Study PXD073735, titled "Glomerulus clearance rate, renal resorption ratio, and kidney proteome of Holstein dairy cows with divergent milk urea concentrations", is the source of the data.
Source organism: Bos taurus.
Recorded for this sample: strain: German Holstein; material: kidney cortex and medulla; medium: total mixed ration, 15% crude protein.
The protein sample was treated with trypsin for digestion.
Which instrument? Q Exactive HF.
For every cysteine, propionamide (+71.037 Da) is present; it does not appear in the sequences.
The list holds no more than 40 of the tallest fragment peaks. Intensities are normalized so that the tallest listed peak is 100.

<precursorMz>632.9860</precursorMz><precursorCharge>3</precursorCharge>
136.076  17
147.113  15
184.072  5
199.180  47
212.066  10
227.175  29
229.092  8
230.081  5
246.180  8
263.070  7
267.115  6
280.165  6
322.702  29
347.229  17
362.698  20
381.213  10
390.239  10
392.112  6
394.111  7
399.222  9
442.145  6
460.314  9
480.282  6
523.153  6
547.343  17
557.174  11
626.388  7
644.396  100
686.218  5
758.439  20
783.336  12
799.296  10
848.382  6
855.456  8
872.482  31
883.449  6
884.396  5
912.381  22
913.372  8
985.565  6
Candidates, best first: {"ILYMM[+15.9949]DEINNPSLTVK": "55%", "ILYM[+15.9949]MDEINNPSLTVK": "40%"}
Too few site-determining ions to place the modification firmly.
Measured neutral mass: 1895.936 Da
Fragment annotation (top candidate): 147.11 [y1]; 246.18 [y2]; 347.23 [y3]; 460.31 [y4]; 547.34 [y5]; 644.40 [y6]; 322.70 [y6^2]; 758.44 [y7]; 872.48 [y8]; 985.57 [y9]; 227.18 [b2]; 390.24 [b3]; 783.34 [b6]; 912.38 [b7]; 626.39 [y6-H2O]; 855.46 [y8-NH3]; 848.38 [b7-CH4SO]; 199.18 [a2]; 229.09 [internal-NN]; 263.07 [internal-M[+15.9949]D]; 392.11 [internal-M[+15.9949]DE]; 394.11 [internal-MM[+15.9949]D]; 399.22 [internal-PSLT]; 442.15 [internal-YMM[+15.9949]]; 523.15 [internal-MM[+15.9949]DE]; 557.17 [internal-YMM[+15.9949]D]; 136.08 [immonium Y]